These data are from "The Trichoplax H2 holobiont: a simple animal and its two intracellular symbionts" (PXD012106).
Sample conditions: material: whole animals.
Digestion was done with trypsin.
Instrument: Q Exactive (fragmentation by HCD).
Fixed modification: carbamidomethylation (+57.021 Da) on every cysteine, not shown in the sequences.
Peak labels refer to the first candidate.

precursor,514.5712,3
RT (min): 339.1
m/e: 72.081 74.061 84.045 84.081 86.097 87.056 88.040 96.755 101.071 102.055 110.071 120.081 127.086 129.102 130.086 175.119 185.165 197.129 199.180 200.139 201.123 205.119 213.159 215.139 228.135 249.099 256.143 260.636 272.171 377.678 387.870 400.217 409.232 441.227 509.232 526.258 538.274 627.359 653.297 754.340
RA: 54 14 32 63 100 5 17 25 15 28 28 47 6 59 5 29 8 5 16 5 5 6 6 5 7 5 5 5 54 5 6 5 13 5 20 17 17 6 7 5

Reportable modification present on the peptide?
No modification to report.

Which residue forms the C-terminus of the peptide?
R, arginine.

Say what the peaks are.
74.061 → imm(T)
84.045 → imm(E-H2O)
84.081 → imm(K-NH3)
87.056 → imm(N)
88.040 → imm(D)
102.055 → imm(E)
110.071 → imm(H)
120.081 → imm(F)
175.119 → y1
205.119 → y3(2+)
260.636 → y4-H2O(2+)
272.171 → y2
377.678 → y6(2+)
409.232 → y3
509.232 → b5-NH3
526.258 → b5
538.274 → y4
653.297 → y5
754.340 → y6

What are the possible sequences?
KGPENFDTDEHPR
Estimated confidence: secure
Close rivals: -

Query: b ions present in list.
b5.

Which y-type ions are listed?
y1, y2, y3, y4, y5 and y6.

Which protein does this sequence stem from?
3-ketoacyl-CoA thiolase, mitochondrial (TRIADDRAFT_19473, B3RLS6, Trichoplax adhaerens), residues 212 to 224.